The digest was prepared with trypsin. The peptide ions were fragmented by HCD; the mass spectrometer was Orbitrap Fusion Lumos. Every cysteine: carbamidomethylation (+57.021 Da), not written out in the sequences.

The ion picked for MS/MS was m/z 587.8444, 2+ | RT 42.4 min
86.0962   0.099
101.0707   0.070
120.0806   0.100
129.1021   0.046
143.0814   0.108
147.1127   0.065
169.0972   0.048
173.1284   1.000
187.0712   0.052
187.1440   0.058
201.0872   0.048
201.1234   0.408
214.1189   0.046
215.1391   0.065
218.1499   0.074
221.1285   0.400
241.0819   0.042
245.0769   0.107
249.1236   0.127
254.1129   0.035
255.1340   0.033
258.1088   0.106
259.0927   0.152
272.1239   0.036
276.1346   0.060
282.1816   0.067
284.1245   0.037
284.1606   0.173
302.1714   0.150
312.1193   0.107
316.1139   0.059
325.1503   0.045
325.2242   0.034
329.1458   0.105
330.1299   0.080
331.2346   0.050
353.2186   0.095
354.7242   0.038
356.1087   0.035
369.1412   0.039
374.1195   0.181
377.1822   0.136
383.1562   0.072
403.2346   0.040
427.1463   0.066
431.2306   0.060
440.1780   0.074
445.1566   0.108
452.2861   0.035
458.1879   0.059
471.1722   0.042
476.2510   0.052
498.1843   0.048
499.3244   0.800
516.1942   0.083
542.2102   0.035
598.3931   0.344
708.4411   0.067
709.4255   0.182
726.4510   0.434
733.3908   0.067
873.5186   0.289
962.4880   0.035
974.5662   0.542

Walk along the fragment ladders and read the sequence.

A precursor at m/z 587.8444 with charge 2+ means a neutral mass of 1173.674 Da.

y series, read from the C-terminus, beginning at water plus a proton (19.018):
y1 147.1127: +128.0949 = K
y2 218.1499: +71.0372 = A
y3 331.2346: +113.0847 = L/I
y5 499.3244: +168.0898 = maybe A + P; order not shown
y6 598.3931: +99.0687 = V
y7 726.4510: +128.0579 = Q
y8 873.5186: +147.0676 = F
y9 974.5662: +101.0476 = T
From the final y ion to the full peptide (MH+): 200.12 = maybe L/I + S, or T + V; order not shown

b ions read from the N-terminal end; the starting point is a proton (1.007):
b2 201.1234: +200.1161 = maybe L/I + S, or T + V; order not shown
b3 302.1714: +101.0480 = T

Partial sequence: [200.1161 Da]TFQV[168.0898 Da]LAK. Each L may be isoleucine.

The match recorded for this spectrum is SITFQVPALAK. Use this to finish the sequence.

200.1161: SI, 200.116 by calculation
168.0898: PA, 168.090 by calculation
The peptide's calculated mass is 1173.676 Da.

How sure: 0.99
Ions assigned: 86.0962 -> imm(L/I) | 101.0707 -> imm(Q) | 120.0806 -> imm(F) | 129.1021 -> y1-H2O | 147.1127 -> y1 | 169.0972 -> internal PA | 173.1284 -> a2 | 187.1440 -> internal IT-CO | 201.1234 -> b2 | 215.1391 -> internal IT | 218.1499 -> y2 | 221.1285 -> internal TF-CO | 249.1236 -> internal TF | 276.1346 -> internal FQ | 282.1816 -> internal PAL | 284.1606 -> b3-H2O | 302.1714 -> b3 | 331.2346 -> y3 | 353.2186 -> internal PALA | 377.1822 -> internal TFQ | 431.2306 -> b4-H2O | 476.2510 -> internal TFQV | 499.3244 -> y5 | 598.3931 -> y6 | 709.4255 -> y7-NH3 | 726.4510 -> y7 | 873.5186 -> y8 | 974.5662 -> y9